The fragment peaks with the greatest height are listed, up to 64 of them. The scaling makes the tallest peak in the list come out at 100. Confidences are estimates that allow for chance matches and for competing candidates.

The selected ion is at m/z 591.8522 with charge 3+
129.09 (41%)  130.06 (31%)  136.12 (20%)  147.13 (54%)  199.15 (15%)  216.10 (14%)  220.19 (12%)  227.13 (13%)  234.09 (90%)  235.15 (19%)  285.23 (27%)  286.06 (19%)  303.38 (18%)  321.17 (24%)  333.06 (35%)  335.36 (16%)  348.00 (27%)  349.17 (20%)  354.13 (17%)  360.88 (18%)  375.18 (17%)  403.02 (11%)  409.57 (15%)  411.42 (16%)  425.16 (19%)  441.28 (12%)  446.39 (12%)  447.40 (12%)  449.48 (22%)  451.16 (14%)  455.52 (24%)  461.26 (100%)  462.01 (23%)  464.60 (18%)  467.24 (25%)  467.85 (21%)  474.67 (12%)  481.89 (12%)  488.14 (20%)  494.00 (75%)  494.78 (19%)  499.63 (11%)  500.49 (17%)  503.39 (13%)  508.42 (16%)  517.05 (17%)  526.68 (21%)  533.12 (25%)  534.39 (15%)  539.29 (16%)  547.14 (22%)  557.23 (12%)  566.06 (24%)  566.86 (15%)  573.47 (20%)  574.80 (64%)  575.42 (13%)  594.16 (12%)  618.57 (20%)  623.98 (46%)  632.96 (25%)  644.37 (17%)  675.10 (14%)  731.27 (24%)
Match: RKS[Phospho]LS[Phospho]DS[Phospho]ES[Phospho]DDSK [fairly high, 95%]
Molecular formula: C56H100N18O39P4 | Calculated mass: 1772.5346 Da | Precursor mass error: +0.1 ppm | Matched intensity: 16% | Bond coverage: 3 of 12 | Protein match: Chromobox protein homolog 3 (Cbx3, P23198) | Protein's organism: Mus musculus | Stretches of unproven order: R1-K2, S3-D11
Marked peaks:
147.13: y1
234.09: y2
285.23: b2
467.24: b4-H3PO4
129.09: a1 or y1-H2O

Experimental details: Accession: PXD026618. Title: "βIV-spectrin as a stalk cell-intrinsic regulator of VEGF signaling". The sample analysed here came from Mus musculus. Conditions of this sample: material: endothelial cells; extract: phosphopeptide enrichment, TiO2. Spectrometer: Orbitrap Fusion Lumos. Expect fragment mass errors of up to 0.5 m/z.